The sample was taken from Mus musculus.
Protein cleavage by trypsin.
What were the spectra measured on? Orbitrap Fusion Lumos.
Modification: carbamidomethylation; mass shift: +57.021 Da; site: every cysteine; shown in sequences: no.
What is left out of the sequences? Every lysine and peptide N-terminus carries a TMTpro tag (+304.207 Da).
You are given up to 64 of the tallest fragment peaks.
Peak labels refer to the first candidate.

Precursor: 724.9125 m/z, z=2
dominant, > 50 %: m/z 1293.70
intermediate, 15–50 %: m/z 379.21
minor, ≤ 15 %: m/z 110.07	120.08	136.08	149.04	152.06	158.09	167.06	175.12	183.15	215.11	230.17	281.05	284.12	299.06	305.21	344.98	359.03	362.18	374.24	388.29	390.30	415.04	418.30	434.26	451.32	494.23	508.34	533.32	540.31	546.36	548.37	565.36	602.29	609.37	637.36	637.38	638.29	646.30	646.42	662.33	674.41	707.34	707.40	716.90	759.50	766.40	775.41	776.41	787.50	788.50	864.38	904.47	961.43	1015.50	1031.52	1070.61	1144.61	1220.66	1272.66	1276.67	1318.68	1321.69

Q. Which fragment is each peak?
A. {"175.12": "y1", "379.21": "y3", "494.23": "y4", "662.33": "y6", "775.41": "y7", "1031.52": "y9", "418.30": "b1", "546.36": "b2", "674.41": "b3", "787.50": "b4", "1070.61": "b7", "158.09": "y1-NH3", "215.11": "y2-NH3", "362.18": "y3-NH3", "390.30": "a1", "646.42": "a3", "759.50": "a4", "284.12": "int(PAD)", "120.08": "imm F", "305.21": "tag ion"}

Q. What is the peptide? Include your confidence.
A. LQQLPADFGR
Assignment confidence: high

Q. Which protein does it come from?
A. Leucine-rich repeat-containing protein 59 (Lrrc59, Q922Q8), residues 74 to 83.

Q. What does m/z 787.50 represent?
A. The ion at m/z 787.50 is b4, corresponding to the first 4 residues (LQQL), charge 1+.